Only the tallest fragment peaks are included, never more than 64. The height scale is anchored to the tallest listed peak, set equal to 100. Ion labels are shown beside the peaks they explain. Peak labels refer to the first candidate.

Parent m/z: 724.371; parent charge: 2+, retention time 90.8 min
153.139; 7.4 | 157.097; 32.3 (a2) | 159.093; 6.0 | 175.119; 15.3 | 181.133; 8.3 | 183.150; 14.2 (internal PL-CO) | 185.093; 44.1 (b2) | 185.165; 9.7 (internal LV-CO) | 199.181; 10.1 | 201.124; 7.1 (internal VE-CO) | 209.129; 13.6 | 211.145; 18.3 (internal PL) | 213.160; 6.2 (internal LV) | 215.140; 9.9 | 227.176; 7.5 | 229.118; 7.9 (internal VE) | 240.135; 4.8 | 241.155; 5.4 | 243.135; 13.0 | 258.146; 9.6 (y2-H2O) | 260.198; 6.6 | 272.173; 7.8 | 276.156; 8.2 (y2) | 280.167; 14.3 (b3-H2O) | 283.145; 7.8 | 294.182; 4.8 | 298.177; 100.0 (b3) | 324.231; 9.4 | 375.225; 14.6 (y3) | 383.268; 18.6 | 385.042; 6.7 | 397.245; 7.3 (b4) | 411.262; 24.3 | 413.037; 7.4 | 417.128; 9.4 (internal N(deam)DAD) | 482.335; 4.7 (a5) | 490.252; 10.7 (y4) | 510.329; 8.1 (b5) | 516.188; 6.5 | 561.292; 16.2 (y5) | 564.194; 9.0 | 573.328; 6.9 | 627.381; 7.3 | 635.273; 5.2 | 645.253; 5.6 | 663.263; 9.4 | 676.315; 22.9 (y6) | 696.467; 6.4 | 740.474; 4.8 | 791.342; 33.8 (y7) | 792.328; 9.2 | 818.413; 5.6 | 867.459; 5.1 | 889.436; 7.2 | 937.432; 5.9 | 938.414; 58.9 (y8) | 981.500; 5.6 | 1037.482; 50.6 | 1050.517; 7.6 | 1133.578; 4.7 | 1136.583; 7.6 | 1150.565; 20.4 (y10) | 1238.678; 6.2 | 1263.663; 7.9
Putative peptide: SPLVIFN(deam)DADVEK [high, 99%]
Bonds covered: 10 of 12
Protein match: Aldehyde dehydrogenase domain-containing protein (A0A8R2M0F4)
Protein positions: 261-273
Taxon: Bombyx mori

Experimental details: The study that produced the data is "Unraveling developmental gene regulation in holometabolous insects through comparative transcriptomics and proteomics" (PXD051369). The sample was obtained from Bombyx mori. Conditions of this sample: material: whole animal; time: pupa, day 3 post-pupation; stage: pupa. Protein digestion was performed with trypsin. The mass spectrometer used was Orbitrap Exploris 480, with HCD as the fragmentation method.